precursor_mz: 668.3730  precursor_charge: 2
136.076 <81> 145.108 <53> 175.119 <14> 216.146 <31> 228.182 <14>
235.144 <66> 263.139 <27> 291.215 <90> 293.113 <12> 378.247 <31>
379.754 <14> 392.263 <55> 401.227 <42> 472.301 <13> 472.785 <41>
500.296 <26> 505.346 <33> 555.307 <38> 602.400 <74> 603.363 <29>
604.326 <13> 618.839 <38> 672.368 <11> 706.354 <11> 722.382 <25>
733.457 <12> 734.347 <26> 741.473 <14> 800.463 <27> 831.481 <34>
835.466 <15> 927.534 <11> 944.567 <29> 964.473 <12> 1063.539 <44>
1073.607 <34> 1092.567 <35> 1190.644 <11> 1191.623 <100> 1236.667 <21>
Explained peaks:
| m/z | ion |
|---|---|
| 136.076 | immonium Y |
| 145.108 | tag ion |
| 235.144 | a2 |
| 263.139 | b2 |
| 291.215 | y1 |
| 293.113 | internal-YE |
| 379.754 | y5(2+) |
| 392.263 | y2 |
| 472.785 | y7(2+) |
| 505.346 | y3 |
| 602.400 | y4 |
| 618.839 | y9(2+) |
| 706.354 | a6 |
| 734.347 | b6 |
| 741.473 | y5-NH3 |
| 927.534 | y7-NH3 |
| 944.567 | y7 |
| 1073.607 | y8 |
| 1236.667 | y9 |
Top candidate: VYEGERPLTK[+144.1021] (confidence 0.99)
Mods: an iTRAQ 4-plex tag on K10
Calculated monoisotopic mass: 1334.7316 Da
Explained intensity: 56%
Cleavages seen: 8 of 9
Protein: Endoplasmic reticulum chaperone BiP (Hspa5, P20029)
Taxon: Mus musculus
Precursor neutral mass: 1334.731 Da

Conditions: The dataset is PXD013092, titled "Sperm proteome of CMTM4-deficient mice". Species sampled: Mus musculus. Experimental condition: material: sperm; itraq mix: Cmtm4 knockout and wild type. The protein sample was treated with trypsin for digestion. Acquired on Q Exactive.